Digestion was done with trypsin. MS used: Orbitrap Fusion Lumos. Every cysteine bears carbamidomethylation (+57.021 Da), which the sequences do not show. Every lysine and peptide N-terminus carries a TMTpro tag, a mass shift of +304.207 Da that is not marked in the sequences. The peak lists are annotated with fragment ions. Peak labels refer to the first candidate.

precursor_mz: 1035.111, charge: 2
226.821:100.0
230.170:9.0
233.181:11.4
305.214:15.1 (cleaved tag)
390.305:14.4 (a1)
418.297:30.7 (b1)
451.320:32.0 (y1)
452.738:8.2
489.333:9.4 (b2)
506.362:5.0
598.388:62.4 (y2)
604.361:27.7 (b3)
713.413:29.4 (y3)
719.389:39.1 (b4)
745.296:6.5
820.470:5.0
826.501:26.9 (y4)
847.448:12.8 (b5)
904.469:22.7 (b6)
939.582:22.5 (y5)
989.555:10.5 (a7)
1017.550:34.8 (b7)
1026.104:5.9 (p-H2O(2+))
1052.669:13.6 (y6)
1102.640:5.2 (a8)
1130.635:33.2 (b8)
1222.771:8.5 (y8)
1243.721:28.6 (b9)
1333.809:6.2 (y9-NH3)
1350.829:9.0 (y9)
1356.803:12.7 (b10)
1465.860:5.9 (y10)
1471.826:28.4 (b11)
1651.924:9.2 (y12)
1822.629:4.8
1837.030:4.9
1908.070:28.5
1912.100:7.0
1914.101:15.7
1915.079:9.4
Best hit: IADDQGLLLLDFK (confidence 0.99)
Chemical formula: C83[13C]14H159N17[15N]4O27; Matched intensity: 72%; Cleavages seen: 12 of 12; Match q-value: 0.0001